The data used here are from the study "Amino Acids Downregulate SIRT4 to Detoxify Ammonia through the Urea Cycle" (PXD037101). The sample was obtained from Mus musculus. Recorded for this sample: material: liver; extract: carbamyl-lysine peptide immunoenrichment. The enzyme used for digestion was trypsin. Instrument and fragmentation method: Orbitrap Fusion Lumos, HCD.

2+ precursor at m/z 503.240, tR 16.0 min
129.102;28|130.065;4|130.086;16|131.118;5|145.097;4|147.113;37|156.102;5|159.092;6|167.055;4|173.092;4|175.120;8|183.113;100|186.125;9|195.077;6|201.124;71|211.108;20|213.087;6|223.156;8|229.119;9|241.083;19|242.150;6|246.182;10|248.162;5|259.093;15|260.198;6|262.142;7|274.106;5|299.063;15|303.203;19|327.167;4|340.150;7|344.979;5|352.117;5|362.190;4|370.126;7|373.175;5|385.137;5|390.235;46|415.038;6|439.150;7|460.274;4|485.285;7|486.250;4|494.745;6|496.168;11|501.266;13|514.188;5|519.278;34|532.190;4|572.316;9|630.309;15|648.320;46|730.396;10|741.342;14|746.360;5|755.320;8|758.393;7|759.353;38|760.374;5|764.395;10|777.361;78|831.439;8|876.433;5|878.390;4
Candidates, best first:
  EVEEESGVK	0.99
PTMs: none
Theoretical neutral mass: 1004.4662 Da
Cleavages seen: 8 of 8
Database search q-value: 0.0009
Protein match: NAD-capped RNA hydrolase NUDT12 (Nudt12, Q9DCN1)
Residues: 370-378
Species: Mus musculus
Neutral mass: 1004.465 Da
Peaks accounted for:
129.102;28 <y1-H2O>|130.065;4 <n/a>|130.086;16 <y1-NH3>|131.118;5 <n/a>|145.097;4 <n/a>|147.113;37 <y1>|156.102;5 <n/a>|159.092;6 <n/a>|167.055;4 <n/a>|173.092;4 <n/a>|175.120;8 <n/a>|183.113;100 <n/a>|186.125;9 <n/a>|195.077;6 <n/a>|201.124;71 <a2>|211.108;20 <b2-H2O>|213.087;6 <n/a>|223.156;8 <n/a>|229.119;9 <b2>|241.083;19 <int. EE-H2O>|242.150;6 <n/a>|246.182;10 <y2>|248.162;5 <n/a>|259.093;15 <int. EE>|260.198;6 <n/a>|262.142;7 <n/a>|274.106;5 <int. ESG>|299.063;15 <n/a>|303.203;19 <y3>|327.167;4 <n/a>|340.150;7 <b3-H2O>|344.979;5 <n/a>|352.117;5 <n/a>|362.190;4 <n/a>|370.126;7 <n/a>|373.175;5 <int. ESGV>|385.137;5 <n/a>|390.235;46 <y4>|415.038;6 <n/a>|439.150;7 <n/a>|460.274;4 <n/a>|485.285;7 <n/a>|486.250;4 <n/a>|494.745;6 <n/a>|496.168;11 <n/a>|501.266;13 <y5-H2O>|514.188;5 <n/a>|519.278;34 <y5>|532.190;4 <n/a>|572.316;9 <n/a>|630.309;15 <y6-H2O>|648.320;46 <y6>|730.396;10 <n/a>|741.342;14 <n/a>|746.360;5 <n/a>|755.320;8 <n/a>|758.393;7 <n/a>|759.353;38 <y7-H2O>|760.374;5 <n/a>|764.395;10 <n/a>|777.361;78 <y7>|831.439;8 <n/a>|876.433;5 <y8>|878.390;4 <n/a>